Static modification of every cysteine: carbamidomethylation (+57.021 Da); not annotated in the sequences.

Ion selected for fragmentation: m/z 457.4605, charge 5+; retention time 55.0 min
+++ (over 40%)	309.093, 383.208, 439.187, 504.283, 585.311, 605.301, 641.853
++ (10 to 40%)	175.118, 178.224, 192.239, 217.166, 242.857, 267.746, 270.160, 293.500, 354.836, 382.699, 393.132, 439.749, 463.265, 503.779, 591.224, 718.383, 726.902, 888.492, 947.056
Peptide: YRDLGILGLLYQLPEHARR (very strong)
PTMs: none
Molecular formula: C104H167N31O27
Calculated mass: 2282.2648 Da
Precursor mass error: +0.6 ppm
Intensity explained: 59%
Residues whose order the peaks leave open: Y1-G5, P14-E15, H16-R18
Annotation:
- y(1), 175.118
- y(4)^2, 270.160
- y(6)^2, 383.208
- y(7)^2, 439.749
- y(7)^3, 293.500
- y(8)^2, 503.779
- y(9)^2, 585.311
- y(10)^2, 641.853
- y(12)^2, 726.902
- b(5), 605.301
- b(6), 718.383
- b(8), 888.492

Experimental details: Organism(s): Mycolicibacterium smegmatis. Recorded for this sample: material: cells; genotype: CarD-FLAG; treatment: anhydrotetracycline induction; dose: 1 ng/mL anhydrotetracycline; time: stationary phase (24 h); medium: Middlebrook 7H9 with 0.2% glycerol and 0.05% Tween 80; extract: anti-FLAG immunoprecipitation eluate. Digestion was done with trypsin. Run on Orbitrap Fusion Lumos, fragmented with HCD.